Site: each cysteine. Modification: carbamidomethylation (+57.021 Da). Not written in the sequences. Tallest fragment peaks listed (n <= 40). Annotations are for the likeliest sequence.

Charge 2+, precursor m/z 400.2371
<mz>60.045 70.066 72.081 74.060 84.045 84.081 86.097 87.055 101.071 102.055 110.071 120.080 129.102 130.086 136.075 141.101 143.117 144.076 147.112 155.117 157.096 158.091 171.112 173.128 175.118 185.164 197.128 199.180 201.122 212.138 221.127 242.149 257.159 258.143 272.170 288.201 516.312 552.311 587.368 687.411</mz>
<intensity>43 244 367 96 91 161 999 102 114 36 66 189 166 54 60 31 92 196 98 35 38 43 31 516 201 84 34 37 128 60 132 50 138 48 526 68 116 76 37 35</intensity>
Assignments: 175.118 = y1; 272.170 = y2; 201.122 = b2; 158.091 = y1-17; 60.045 = a1; 173.128 = a2; 70.066 = Imm-P; 72.081 = Imm-V; 86.097 = Imm-L/I
Peptide: SLLVDPR
How sure: 0.45

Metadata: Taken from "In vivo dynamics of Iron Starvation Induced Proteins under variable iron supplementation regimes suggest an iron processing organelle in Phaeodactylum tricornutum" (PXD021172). The sample was taken from Phaeodactylum tricornutum. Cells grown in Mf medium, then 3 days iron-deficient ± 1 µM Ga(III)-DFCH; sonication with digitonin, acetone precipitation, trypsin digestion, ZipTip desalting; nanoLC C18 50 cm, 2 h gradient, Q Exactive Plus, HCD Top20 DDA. Sample conditions: material: cells. Digestion enzyme: trypsin. Instrument | Q Exactive Plus.